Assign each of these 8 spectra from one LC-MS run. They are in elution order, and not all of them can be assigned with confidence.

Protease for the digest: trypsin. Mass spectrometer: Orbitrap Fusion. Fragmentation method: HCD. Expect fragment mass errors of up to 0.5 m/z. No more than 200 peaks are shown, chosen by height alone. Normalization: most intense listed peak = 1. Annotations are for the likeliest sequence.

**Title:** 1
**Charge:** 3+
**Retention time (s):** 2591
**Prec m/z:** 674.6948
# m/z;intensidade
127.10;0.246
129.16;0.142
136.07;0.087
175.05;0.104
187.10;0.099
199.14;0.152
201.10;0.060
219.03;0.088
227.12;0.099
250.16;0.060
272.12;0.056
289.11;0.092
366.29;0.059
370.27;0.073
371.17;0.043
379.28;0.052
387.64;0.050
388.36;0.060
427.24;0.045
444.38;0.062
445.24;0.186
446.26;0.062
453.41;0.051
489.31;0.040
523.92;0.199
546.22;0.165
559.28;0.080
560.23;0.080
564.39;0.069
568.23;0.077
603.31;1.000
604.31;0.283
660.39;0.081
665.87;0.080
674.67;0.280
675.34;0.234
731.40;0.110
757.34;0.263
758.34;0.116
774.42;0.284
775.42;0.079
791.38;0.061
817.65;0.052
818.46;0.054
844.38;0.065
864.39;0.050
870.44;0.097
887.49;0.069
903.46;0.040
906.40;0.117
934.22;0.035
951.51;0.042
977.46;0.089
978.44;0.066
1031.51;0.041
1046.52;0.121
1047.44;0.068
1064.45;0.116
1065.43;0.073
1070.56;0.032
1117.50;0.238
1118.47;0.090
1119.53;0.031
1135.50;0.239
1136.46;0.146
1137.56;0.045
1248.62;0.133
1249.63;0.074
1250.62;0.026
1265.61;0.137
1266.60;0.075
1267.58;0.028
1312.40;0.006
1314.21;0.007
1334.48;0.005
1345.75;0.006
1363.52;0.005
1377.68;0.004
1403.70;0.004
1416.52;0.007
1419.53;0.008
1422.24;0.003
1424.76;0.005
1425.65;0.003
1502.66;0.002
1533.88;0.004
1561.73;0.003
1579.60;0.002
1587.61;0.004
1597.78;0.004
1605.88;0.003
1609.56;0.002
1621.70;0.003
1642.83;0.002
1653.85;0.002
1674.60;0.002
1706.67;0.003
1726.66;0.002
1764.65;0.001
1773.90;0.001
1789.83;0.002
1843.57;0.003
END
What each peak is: y1 +R at 175.05, y3 +GG at 289.11, y5 +GV at 445.24, y6 +T at 546.22, y7 +G at 603.31, y8 +K[Carbamyl] at 774.42, y8++ at 387.64, y9 +I at 887.49, y9++ at 444.38, b2 +LL at 227.12, b4 +AE at 427.24, b5 +H at 564.39, b7 +NL at 791.38, b8 +D at 906.40, b9 +A at 977.46, b9++ at 489.31, b10 +S at 1064.45, b11 +A at 1135.50, b11++ at 568.23, b12 +I at 1248.62, y3-NH3 at 272.12, y8-NH3 at 757.34, y9-NH3 at 870.44, b6-H2O at 660.39, b10-H2O at 1046.52, b11-H2O at 1117.50, a2 at 199.14, y5 iso1 at 446.26, y7 iso1 at 604.31, y8-NH3 iso1 at 758.34, y8 iso1 at 775.42, b9 iso1 at 978.44, b10 iso1 at 1065.43, b11-H2O iso1 at 1118.47, b11 iso1 at 1136.46, b12 iso1 at 1249.63
Top hit: LLAEHNLDASAIK[Carbamyl]GTGVGGR (0.90)
Theoretical neutral mass: 2021.0654 Da
Backbone bonds with an ion: 14 of 19

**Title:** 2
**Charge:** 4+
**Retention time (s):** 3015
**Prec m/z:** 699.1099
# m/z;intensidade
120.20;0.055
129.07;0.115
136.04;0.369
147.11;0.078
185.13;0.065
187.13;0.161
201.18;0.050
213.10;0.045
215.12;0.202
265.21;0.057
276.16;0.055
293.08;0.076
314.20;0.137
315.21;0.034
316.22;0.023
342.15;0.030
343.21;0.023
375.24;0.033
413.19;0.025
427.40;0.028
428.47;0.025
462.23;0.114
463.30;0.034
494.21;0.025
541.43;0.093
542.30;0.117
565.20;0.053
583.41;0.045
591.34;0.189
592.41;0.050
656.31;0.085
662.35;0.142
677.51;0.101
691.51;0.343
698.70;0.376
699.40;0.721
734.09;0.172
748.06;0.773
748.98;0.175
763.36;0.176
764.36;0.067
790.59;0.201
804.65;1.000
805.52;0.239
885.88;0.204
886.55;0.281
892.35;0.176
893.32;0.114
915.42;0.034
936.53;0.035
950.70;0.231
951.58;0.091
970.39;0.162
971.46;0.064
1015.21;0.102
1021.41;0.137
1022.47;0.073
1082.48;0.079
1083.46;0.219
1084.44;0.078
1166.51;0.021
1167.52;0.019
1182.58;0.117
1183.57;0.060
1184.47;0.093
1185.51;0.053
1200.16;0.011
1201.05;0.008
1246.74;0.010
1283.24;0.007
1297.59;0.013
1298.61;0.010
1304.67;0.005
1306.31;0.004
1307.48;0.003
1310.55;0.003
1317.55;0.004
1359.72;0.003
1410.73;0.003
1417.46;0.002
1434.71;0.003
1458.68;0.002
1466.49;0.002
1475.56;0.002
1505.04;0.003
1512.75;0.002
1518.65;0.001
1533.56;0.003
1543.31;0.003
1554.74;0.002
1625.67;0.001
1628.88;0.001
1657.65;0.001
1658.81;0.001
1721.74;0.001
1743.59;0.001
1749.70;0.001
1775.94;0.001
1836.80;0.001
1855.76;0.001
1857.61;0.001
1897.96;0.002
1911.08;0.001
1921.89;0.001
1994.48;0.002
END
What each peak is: y1 +K at 147.11, y2 +E at 276.16, y3 +V at 375.24, y4 +S at 462.23, y5 +E at 591.34, y6 +A at 662.35, y7 +T at 763.36, y8 +E at 892.35, y9 +E at 1021.41, y10 +Y at 1184.47, y12 +LL at 1410.73, b2 +AI at 185.13, b12++ at 656.31, b13++ +A at 691.51, b14++ +L at 748.06, b15++ +L at 804.65, b16++ +Y at 885.88, b17++ +E at 950.70, b18++ +E at 1015.21, y1-H2O at 129.07, y10-H2O at 1166.51, imm. Y at 136.04, y4 iso1 at 463.30, y5 iso1 at 592.41, y7 iso1 at 764.36, y8 iso1 at 893.32, y9 iso1 at 1022.47, y10-H2O iso1 at 1167.52, y10 iso1 at 1185.51
Top hit: AITEQRRPASEAALLYEETAESVEK selected as M+2 (0.98)
Theoretical neutral mass: 2790.4036 Da
Backbone bonds with an ion: 14 of 24

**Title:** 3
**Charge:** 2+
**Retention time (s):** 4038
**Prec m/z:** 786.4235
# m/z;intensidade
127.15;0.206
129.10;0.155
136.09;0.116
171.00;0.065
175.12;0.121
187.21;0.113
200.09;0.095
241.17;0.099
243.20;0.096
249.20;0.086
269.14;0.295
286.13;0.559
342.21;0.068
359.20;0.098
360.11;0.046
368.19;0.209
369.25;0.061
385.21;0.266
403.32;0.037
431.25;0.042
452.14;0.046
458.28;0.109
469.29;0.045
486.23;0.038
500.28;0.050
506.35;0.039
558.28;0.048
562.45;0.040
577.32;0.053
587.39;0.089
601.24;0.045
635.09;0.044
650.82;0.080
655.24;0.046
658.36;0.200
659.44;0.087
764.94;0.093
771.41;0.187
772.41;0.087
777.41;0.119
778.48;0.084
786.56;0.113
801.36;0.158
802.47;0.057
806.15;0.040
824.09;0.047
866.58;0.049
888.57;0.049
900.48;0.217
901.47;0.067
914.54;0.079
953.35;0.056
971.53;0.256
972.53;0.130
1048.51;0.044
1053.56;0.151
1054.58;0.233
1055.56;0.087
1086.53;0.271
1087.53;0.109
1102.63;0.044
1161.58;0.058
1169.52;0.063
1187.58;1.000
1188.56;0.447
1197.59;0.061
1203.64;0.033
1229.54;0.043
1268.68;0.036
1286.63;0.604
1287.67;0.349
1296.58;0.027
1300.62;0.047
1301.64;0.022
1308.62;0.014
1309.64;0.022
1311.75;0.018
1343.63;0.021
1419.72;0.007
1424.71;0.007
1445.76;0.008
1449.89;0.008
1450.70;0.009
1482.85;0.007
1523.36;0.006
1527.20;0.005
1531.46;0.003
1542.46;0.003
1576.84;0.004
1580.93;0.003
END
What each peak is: y1 +R at 175.12, y3 +LA at 359.20, y4 +V at 458.28, y5 +E at 587.39, y6 +A at 658.36, y7 +I at 771.41, y8 +E at 900.48, y9 +A at 971.53, y10 +D at 1086.53, y11 +T at 1187.58, y12 +V at 1286.63, b2 +NK[Carbamyl] at 286.13, b3 +V at 385.21, b4 +T at 486.23, b5 +D at 601.24, b7 +AE at 801.36, b8 +I at 914.54, y3-NH3 at 342.21, y11-H2O at 1169.52, y12-H2O at 1268.68, b2-NH3 at 269.14, b3-NH3 at 368.19, b4-NH3 at 469.29, b6-NH3 at 655.24, b12-H2O at 1308.62, b12-NH3 at 1309.64, precursor-H2O++ at 777.41, b3-NH3 iso1 at 369.25, y6 iso1 at 659.44, y7 iso1 at 772.41, b7 iso1 at 802.47, y8 iso1 at 901.47, y9 iso1 at 972.53, y10 iso1 at 1087.53, y11 iso1 at 1188.56, y12 iso1 at 1287.67
Top hit: NK[Carbamyl]VTDAEIAEVLAR (0.65); [Carbamyl]-NKVTDAEIAEVLAR (0.25)
Same sequence; the site is what is uncertain.

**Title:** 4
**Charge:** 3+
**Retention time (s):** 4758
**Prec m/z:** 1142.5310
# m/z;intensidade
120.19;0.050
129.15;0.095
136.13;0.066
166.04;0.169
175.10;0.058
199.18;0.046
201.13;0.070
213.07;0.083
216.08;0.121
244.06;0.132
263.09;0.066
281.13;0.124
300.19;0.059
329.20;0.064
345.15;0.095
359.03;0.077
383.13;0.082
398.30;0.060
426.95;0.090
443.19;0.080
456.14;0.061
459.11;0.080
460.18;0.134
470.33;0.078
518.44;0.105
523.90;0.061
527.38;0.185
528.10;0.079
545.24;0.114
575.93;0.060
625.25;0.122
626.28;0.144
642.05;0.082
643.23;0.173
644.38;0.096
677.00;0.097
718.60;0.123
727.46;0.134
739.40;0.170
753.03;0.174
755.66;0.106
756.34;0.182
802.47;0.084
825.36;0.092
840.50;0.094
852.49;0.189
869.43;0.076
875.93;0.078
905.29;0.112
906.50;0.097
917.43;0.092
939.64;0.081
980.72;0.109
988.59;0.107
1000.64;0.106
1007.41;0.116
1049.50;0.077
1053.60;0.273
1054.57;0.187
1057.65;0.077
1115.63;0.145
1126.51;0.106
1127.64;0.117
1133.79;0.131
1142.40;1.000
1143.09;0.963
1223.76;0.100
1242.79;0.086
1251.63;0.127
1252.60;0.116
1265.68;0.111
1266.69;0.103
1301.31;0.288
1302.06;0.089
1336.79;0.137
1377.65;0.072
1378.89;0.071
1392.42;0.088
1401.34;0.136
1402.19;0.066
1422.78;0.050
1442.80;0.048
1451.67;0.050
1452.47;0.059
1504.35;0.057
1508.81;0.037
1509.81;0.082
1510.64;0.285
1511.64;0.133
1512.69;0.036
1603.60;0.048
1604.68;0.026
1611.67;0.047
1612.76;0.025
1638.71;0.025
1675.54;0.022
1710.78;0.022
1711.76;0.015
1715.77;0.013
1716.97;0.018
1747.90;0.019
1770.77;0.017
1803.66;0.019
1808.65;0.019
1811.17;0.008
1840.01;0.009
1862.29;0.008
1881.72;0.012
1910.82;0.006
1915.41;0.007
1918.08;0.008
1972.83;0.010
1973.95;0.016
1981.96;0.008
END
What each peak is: y1 +F at 166.04, y2 +D at 281.13, y5 +TNE at 625.25, y7 +AE at 825.36, y18 at 1972.83, b5 at 626.28, b6 +L at 739.40, b7 +L at 852.49, b7++ at 426.95, b8 +S at 939.64, b8++ at 470.33, b9 +N at 1053.60, b9++ at 527.38, b10++ +P at 575.93, b11 +N[Deamidated] at 1265.68, b12++ +S at 677.00, b13++ +T at 727.46, b19++ at 1057.65, b23++ at 1251.63, b24++ +V at 1301.31, b25++ +A at 1336.79, b26++ +E at 1401.34, b27++ +T at 1451.67, b28++ +N at 1508.81, y2-H2O at 263.09, b18-NH3 at 1981.96, b23-H2O++ at 1242.79, b27-H2O++ at 1442.80, imm. F at 120.19, b9 iso1 at 1054.57, b11 iso1 at 1266.69
Top hit: KVRELLLSNPN[Deamidated]STPDFSVDDSEGVAETNEDF (0.80); KVRELLLSN[Deamidated]PNSTPDFSVDDSEGVAETNEDF (0.15)
Same sequence; the site is what is uncertain.

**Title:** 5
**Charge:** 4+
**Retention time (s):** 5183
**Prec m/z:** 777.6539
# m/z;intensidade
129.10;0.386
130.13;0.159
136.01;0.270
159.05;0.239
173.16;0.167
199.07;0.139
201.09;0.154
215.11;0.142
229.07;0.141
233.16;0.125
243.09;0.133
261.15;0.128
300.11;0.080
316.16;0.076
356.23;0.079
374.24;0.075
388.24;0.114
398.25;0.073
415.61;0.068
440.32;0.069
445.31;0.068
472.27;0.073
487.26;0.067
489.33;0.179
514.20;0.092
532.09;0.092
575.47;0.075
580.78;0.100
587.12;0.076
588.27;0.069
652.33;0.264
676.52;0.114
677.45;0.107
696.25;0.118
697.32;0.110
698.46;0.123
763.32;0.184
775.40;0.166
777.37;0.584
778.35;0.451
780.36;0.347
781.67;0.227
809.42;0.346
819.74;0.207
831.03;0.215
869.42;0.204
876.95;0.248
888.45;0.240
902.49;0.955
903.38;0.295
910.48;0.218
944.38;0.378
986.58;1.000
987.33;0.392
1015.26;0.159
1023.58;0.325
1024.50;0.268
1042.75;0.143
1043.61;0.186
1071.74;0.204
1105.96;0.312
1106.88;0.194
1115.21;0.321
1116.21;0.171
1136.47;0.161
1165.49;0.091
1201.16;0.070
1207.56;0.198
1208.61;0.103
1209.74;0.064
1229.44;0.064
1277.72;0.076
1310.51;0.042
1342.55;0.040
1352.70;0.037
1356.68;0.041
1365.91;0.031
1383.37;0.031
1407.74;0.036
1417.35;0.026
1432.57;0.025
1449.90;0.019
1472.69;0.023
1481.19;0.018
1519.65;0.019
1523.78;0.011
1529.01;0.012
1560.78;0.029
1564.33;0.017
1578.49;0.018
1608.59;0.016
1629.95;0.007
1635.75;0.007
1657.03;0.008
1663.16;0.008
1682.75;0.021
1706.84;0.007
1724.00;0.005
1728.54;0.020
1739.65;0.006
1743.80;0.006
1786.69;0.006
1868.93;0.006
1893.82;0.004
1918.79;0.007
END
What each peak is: y3 +IQK at 388.24, y4 +T at 489.33, y5 +Y at 652.33, y6 +Q at 780.36, y7++ +V at 440.32, y9 +GS at 1023.58, y10 +L at 1136.47, y11 +A at 1207.56, b2 +SL at 201.09, b3 +N[Deamidated] at 316.16, b11++ at 696.25, b13++ +PE at 809.42, b14++ +W at 902.49, b16++ +PA at 986.58, b18++ +LG at 1071.74, b19++ +S at 1115.21, b21+++ +VQ at 819.74, b24++ +YTI at 1417.35, y1-H2O at 129.10, y6-NH3 at 763.32, b19-H2O++ at 1105.96, a2 at 173.16, imm. Y at 136.01, imm. W at 159.05, y9 iso1 at 1024.50, y11 iso1 at 1208.61
Top hit: SLN[Deamidated]RIYDQMLRPEWPALGSVQYTIQK (0.85); SLNRIYDQ[Deamidated]MLRPEWPALGSVQYTIQK (0.10)
Same sequence; the site is what is uncertain.
Theoretical neutral mass: 3106.5910 Da
Backbone bonds with an ion: 15 of 25

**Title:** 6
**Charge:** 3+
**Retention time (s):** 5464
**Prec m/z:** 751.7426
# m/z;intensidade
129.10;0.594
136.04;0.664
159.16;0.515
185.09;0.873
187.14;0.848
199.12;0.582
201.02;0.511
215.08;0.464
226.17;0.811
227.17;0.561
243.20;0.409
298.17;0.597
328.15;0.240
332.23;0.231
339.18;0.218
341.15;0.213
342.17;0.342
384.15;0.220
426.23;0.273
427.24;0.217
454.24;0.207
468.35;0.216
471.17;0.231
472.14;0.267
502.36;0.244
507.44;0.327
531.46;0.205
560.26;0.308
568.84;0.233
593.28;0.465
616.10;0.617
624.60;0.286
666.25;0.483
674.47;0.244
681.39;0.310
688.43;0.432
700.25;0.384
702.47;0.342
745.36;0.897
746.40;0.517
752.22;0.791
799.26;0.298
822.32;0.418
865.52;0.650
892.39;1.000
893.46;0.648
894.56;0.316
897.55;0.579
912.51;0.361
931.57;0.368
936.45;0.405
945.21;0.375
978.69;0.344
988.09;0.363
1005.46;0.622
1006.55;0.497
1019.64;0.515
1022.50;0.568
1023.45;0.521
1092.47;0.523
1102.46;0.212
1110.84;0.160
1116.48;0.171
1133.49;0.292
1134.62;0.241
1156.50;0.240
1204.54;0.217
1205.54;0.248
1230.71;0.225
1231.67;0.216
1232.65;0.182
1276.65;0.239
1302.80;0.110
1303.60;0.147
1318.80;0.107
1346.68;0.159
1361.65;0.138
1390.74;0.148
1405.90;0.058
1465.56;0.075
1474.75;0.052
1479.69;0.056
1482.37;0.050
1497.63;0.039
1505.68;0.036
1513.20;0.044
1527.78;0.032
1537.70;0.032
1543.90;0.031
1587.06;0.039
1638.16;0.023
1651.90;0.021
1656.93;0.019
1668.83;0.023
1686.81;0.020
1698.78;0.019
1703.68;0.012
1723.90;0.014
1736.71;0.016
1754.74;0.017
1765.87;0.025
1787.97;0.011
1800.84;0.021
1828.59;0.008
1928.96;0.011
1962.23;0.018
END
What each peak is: y4 at 472.14, y6 +SE at 688.43, y7 +G at 745.36, y8 +F at 892.39, y9 +L at 1005.46, y10 +Q at 1133.49, y11 +P at 1230.71, y11++ at 616.10, y14 +ILS at 1543.90, y15 +I at 1656.93, y19+++ at 702.47, b3 +M[Oxidation]VH at 384.15, b7 at 822.32, b8++ +L at 468.35, b9 +S at 1022.50, b10++ +P at 560.26, b11++ +Q at 624.60, b15 at 1651.90, y3-H2O at 341.15, y4-H2O at 454.24, y10-NH3 at 1116.48, y7 iso1 at 746.40, y8 iso1 at 893.46, y9 iso1 at 1006.55, y10 iso1 at 1134.62, y11 iso1 at 1231.67
Top hit: M[Oxidation]VHPDIILSPQLFGSEILAR selected as M+1 (0.90); M[Oxidation]VHPDIILSPQ[Deamidated]LFGSEILAR (0.05)
Deamidation and a 13C precursor both add about 1 Da.
Theoretical neutral mass: 2251.2035 Da
Backbone bonds with an ion: 14 of 19

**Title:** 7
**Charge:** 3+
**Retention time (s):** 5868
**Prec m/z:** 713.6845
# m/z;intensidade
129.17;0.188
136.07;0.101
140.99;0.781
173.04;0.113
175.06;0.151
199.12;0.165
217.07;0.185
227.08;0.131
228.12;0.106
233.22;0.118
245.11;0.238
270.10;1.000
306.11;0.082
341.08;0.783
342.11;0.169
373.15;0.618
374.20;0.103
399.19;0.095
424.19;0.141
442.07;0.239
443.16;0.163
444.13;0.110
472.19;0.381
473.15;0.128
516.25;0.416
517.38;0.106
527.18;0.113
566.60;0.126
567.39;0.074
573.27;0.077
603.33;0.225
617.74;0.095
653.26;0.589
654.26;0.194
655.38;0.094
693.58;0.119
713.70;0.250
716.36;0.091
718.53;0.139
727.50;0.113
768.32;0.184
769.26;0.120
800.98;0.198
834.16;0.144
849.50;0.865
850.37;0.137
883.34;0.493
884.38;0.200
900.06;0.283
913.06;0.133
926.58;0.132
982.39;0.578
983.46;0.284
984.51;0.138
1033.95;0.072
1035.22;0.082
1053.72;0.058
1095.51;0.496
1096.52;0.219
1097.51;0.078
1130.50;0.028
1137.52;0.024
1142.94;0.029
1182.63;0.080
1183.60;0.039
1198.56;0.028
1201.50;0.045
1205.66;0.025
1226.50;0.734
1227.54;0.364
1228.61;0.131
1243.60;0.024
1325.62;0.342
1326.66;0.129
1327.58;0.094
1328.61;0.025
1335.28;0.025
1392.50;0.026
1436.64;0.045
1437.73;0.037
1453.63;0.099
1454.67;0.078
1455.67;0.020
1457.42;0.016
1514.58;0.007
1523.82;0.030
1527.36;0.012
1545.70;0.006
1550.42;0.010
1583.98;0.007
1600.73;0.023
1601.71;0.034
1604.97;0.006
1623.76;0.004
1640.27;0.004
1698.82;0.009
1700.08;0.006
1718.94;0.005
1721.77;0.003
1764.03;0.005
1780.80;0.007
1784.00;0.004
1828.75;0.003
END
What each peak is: y1 +R at 175.06, y2 +M at 306.11, y4 +PL at 516.25, y5 +H at 653.26, y6 +D at 768.32, y7 +D at 883.34, y8 +V at 982.39, y9 +I at 1095.51, y10 +M at 1226.50, y11 +V at 1325.62, y12 +Q at 1453.63, y12++ at 727.50, y13 +F at 1600.73, y13++ at 800.98, y14++ +P at 849.50, y14+++ at 566.60, y15++ +T at 900.06, b1 +[Carbamyl]-P at 140.99, b2 +E at 270.10, b3 +A at 341.08, b4 +T at 442.07, b14 at 1623.76, y12-NH3 at 1436.64, y12-H2O++ at 718.53, y16-H2O++ at 926.58, b4-H2O at 424.19, y4 iso1 at 517.38, y5 iso1 at 654.26, y7 iso1 at 884.38, y8 iso1 at 983.46, y9 iso1 at 1096.52, y10 iso1 at 1227.54, y11 iso1 at 1326.66, y12-NH3 iso1 at 1437.73, y12 iso1 at 1454.67
Top hit: [Carbamyl]-PEATPFQVMIVDDHPLMR (0.85)
Theoretical neutral mass: 2138.0289 Da
Backbone bonds with an ion: 16 of 17

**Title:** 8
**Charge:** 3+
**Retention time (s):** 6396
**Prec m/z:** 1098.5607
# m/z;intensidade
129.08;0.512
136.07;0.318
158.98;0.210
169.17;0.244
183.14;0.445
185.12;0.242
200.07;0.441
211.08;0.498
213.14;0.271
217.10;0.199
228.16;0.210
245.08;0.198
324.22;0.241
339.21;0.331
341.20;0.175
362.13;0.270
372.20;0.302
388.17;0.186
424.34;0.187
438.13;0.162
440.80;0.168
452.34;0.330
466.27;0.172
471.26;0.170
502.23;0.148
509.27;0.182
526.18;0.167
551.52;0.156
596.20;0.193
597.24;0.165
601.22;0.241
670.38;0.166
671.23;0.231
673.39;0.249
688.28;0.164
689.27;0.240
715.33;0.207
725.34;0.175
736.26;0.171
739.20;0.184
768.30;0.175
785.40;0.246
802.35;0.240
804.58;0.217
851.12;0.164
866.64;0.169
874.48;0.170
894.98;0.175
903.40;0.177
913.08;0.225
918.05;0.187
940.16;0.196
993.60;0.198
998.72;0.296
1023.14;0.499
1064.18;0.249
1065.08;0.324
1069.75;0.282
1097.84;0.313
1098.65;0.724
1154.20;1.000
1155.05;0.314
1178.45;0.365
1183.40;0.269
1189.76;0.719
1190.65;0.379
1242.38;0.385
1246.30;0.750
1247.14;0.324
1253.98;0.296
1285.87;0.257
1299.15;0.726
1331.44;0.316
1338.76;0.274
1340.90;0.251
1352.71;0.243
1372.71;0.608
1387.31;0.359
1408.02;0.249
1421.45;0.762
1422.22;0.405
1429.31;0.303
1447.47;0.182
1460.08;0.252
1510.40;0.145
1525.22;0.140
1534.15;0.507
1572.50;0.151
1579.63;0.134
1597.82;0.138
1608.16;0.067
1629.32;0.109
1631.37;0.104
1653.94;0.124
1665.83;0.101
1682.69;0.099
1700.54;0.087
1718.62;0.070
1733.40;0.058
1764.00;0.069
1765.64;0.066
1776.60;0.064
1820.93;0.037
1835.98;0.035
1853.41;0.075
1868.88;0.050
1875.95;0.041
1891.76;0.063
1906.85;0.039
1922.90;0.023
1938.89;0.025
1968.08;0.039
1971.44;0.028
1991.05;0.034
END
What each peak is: y3 +TNK at 362.13, y4 +F at 509.27, y5 +S at 596.20, y6 +E at 725.34, y11 at 1338.76, y16 at 1764.00, y17++ +A at 918.05, y23++ at 1154.20, y24++ +A at 1189.76, y25++ +L at 1246.30, y27++ +GI at 1331.44, y29++ +EE at 1460.08, y30++ +E at 1525.22, b2 +LM at 245.08, b6 at 689.27, b7 +I at 802.35, y1-H2O at 129.08, b6-H2O at 671.23, a2 at 217.10
Top hit: LMEEEGILAGISSGAAVAAALKLQEDESFTNK selected as M+1 (0.99)
Theoretical neutral mass: 3291.6544 Da
Backbone bonds with an ion: 14 of 31